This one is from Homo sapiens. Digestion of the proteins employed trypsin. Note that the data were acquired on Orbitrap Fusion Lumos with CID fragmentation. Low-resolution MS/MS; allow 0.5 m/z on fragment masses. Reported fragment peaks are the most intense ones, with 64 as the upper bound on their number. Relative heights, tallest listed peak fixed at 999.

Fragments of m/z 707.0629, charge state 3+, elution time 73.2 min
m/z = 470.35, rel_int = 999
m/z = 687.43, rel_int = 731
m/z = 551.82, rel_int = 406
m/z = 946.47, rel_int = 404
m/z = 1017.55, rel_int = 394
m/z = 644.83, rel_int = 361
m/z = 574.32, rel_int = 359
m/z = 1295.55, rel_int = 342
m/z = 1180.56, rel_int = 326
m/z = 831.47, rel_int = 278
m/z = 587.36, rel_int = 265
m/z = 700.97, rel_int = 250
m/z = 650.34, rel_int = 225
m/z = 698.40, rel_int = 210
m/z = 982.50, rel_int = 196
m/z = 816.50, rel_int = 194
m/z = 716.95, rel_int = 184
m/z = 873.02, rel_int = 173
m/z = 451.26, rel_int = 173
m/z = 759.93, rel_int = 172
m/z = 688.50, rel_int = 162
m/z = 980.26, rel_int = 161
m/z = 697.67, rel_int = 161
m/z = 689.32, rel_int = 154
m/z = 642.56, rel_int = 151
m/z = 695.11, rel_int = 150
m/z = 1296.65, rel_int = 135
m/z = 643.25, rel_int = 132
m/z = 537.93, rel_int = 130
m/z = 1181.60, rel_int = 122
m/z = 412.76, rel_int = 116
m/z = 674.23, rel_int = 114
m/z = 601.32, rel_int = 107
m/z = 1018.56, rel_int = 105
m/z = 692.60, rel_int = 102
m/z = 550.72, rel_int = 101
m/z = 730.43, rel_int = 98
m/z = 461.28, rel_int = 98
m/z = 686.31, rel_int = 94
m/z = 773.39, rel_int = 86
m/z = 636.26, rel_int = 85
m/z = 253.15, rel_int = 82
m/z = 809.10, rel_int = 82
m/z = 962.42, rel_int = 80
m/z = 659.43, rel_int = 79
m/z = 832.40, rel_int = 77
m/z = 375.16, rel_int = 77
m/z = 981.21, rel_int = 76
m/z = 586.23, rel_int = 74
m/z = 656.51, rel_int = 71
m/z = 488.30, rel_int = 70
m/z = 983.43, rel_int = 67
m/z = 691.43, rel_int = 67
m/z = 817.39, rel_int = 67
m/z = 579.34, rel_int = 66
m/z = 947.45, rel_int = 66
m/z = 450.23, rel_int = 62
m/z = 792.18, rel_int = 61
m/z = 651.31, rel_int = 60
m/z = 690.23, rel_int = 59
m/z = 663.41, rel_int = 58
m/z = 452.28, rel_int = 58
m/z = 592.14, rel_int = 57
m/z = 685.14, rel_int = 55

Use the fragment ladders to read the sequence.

The precursor m/z of 707.0629 at charge 3+ translates to a neutral mass of 2118.167 Da.

y series, read from the C-terminus, starting from water plus a proton (19.018):
y 375.16: +356.14 = a gap of unknown composition
y 488.30: +113.14 = L/I
y 601.32: +113.02 = L/I
y 730.43: +129.11 = E
y 831.47: +101.04 = T
y 946.47: +115.00 = D
y 1017.55: +71.08 = A
y 1180.56: +163.01 = Y
y 1295.55: +114.99 = D
Interval from the last y ion to the full peptide (MH+): 823.62 = a mass that would fit K(+304.21) + S, after taking off the terminal +304.21

b fragments, read from the N-terminus, starting with one proton (1.007):
b 461.28: +460.27 = a mass that would fit R, or G + V, after taking off the terminal +304.21
b 574.32: +113.04 = L/I
b 687.43: +113.11 = L/I

From b 687.43, y 1295.55 and the neutral mass: 137.20 = H

These singly charged ions give only part of the sequence: {460.27}LLHDYADTELL{356.14}. Leu and Ile weigh the same, so both are written L.

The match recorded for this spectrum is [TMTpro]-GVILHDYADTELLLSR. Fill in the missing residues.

460.27: [TMTpro]-GV, 460.297 by calculation
356.14: LSR, 356.217 by calculation
Calculated mass 2118.165 Da; observed 2118.167 Da.

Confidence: near certain
Annotated peaks: 470.35 b(6)^2; 687.43 b(4); 551.82 b(7)^2; 946.47 y(8); 1017.55 y(9); 644.83 b(9)^2; 574.32 b(3); 1295.55 y(11); 1180.56 y(10); 831.47 y(7); 587.36 b(8)^2; 700.97 parent-H2O^3; 816.50 b(12)^2; 716.95 y(12)^2; 873.02 b(13)^2; 759.93 b(11)^2; 688.50 b(4) M+1; 1296.65 y(11) M+1; 1181.60 y(10) M+1; 412.76 b(5)^2; 601.32 y(5); 1018.56 y(9) M+1; 730.43 y(6); 461.28 b(2); 686.31 b(10)-H2O^2; 773.39 y(13)^2; 659.43 a(4); 832.40 y(7) M+1; 375.16 y(3); 488.30 y(4); 947.45 y(8) M+1